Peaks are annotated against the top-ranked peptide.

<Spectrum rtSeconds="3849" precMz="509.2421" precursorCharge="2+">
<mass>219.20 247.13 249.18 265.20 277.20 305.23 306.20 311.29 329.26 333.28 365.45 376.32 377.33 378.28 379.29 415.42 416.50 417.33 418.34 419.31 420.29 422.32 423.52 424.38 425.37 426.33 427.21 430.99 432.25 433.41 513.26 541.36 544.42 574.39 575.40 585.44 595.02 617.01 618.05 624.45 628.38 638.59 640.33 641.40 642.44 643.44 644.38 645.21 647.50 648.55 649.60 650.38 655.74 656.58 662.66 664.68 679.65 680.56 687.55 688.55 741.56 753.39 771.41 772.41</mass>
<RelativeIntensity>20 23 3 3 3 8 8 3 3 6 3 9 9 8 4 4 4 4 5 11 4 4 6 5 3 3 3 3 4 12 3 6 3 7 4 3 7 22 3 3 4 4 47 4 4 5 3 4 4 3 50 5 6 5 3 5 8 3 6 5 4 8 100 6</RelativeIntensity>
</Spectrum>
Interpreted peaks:
- y3, 376.32
- y5, 640.33
- y6, 771.41
- b2, 247.13
- b3, 378.28
- b4, 541.36
- y6-H2O, 753.39
- y6-H2O++, 377.33
- a2, 219.20
- y5 13C, 641.40
- y6 13C, 772.41
Sequences that fit: {"FVMYTSNR": "80%", "something unlisted": "20%"}

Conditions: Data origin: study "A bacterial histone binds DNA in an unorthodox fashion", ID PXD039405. The peptides come from proteins digested with trypsin. The method of fragmentation was CID. Fragments were measured at unit resolution, so match them within 0.5 m/z.